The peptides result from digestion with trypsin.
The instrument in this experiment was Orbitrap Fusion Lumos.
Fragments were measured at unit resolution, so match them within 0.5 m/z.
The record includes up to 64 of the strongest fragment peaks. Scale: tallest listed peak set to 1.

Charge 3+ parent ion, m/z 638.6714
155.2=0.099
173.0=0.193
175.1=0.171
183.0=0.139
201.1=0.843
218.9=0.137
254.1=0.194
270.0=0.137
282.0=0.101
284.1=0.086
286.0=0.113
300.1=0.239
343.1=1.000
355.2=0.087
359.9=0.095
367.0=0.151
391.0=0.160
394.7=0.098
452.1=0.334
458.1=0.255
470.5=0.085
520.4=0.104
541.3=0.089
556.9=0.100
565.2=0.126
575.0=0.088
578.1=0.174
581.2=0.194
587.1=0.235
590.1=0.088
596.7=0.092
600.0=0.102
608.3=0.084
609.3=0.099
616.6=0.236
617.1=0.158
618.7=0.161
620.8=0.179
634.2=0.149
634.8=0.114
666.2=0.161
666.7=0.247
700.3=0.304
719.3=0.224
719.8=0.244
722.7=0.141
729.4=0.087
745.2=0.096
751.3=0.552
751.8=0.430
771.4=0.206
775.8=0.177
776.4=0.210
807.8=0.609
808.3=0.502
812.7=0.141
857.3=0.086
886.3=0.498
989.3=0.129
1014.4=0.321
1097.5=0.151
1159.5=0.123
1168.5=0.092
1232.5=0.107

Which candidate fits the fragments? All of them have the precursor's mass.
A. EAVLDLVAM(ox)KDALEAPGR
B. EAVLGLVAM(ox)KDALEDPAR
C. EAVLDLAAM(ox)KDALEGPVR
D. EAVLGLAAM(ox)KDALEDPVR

Answer: B

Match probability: 99%
Fragment annotation:
175.1	y1
343.1	y3
458.1	y4
587.1	y5
700.3	y6
771.4	y7
886.3	y8
1014.4	y9
581.2	y10++
1232.5	y11
616.6	y11++
666.2	y12++
722.7	y13++
751.3	y14++
807.8	y15++
857.3	y16++
201.1	b2
300.1	b3
729.4	b14++
183.0	b2-H2O
452.1	b5-H2O
719.8	b14-H2O++
173.0	a2